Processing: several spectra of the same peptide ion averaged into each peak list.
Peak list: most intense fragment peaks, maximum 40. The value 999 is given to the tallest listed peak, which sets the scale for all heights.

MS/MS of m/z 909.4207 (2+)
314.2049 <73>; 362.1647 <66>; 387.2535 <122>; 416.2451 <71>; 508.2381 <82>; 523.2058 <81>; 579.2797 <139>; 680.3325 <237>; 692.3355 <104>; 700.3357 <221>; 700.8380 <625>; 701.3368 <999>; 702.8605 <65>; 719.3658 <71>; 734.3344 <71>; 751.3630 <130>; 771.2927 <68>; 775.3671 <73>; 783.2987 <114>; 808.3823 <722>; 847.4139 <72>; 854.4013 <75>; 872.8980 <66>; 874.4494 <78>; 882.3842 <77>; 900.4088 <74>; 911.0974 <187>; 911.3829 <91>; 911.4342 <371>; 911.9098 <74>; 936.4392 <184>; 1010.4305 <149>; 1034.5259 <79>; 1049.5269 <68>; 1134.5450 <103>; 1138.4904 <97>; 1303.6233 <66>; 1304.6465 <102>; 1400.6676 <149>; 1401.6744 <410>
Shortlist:
1. VFDYDELQGATAEFGR (confidence 0.99)
Intensity explained: 31%; Cleavages seen: 8 of 15; Residues whose order the peaks leave open: V1-D3, Y4-E6, E13-R16
Annotation: 808.38 = y8, 680.33 = y6, 936.44 = y9, 1010.43 = b8, 579.28 = y5, 751.36 = y7, 1138.49 = b10, 508.24 = y4, 882.38 = b7, 900.41 = prec-H2O^2, 734.33 = y7-NH3, 1049.53 = y10, 362.16 = b3

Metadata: Sample species: Zea mays. Fragmented using CID.